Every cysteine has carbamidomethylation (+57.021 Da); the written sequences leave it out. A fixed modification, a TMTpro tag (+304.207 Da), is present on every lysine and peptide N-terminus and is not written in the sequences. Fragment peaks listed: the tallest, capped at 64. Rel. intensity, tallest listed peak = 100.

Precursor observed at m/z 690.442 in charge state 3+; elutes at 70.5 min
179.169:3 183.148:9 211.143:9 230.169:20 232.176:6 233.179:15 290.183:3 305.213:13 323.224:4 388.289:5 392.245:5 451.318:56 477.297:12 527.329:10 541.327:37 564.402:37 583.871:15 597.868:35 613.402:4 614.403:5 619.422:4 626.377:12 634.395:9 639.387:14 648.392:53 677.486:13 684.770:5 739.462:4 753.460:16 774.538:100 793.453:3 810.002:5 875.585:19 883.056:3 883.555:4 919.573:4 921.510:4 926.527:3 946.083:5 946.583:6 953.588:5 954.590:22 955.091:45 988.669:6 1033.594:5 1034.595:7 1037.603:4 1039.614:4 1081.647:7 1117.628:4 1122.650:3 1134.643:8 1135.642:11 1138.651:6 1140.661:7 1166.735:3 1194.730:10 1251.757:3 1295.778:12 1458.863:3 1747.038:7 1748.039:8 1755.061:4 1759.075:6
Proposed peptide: SKEQLTPLIK - 99%
Modifications: only the fixed ones
Molecular formula: C76[13C]21H168N16[15N]6O25
Cleavages seen: 8 of 9
From protein: Apolipoprotein A-II (APOA2, P02652)
Residues: 68-77
Order not shown by the fragments: K2-E3
Annotation:
179.169 3 ?
183.148 9 int. PL-CO
211.143 9 int. PL
230.169 20 ?
232.176 6 ?
233.179 15 ?
290.183 3 ?
305.213 13 cleaved tag
323.224 4 ?
388.289 5 ?
392.245 5 b(1)
451.318 56 y(1)
477.297 12 b(3)^2+
527.329 10 ?
541.327 37 b(4)^2+
564.402 37 y(2)
583.871 15 ?
597.868 35 b(5)^2+
613.402 4 ?
614.403 5 ?
619.422 4 ?
626.377 12 ?
634.395 9 ?
639.387 14 b(6)-H2O^2+
648.392 53 b(6)^2+
677.486 13 y(3)
684.770 5 p-NH3^3+
739.462 4 ?
753.460 16 b(8)^2+
774.538 100 y(4)
793.453 3 ?
810.002 5 b(9)^2+
875.585 19 y(5)
883.056 3 ?
883.555 4 ?
919.573 4 ?
921.510 4 ?
926.527 3 ?
946.083 5 ?
946.583 6 ?
953.588 5 b(3)
954.590 22 ?
955.091 45 ?
988.669 6 y(6)
1033.594 5 ?
1034.595 7 ?
1037.603 4 ?
1039.614 4 ?
1081.647 7 b(4)
1117.628 4 ?
1122.650 3 ?
1134.643 8 ?
1135.642 11 ?
1138.651 6 ?
1140.661 7 ?
1166.735 3 a(5)
1194.730 10 b(5)
1251.757 3 ?
1295.778 12 b(6)
1458.863 3 ?
1747.038 7 ?
1748.039 8 ?
1755.061 4 ?
1759.075 6 ?

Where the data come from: The material is from Homo sapiens. The protease here was trypsin. Which instrument and fragmentation? Orbitrap Exploris 480 and HCD.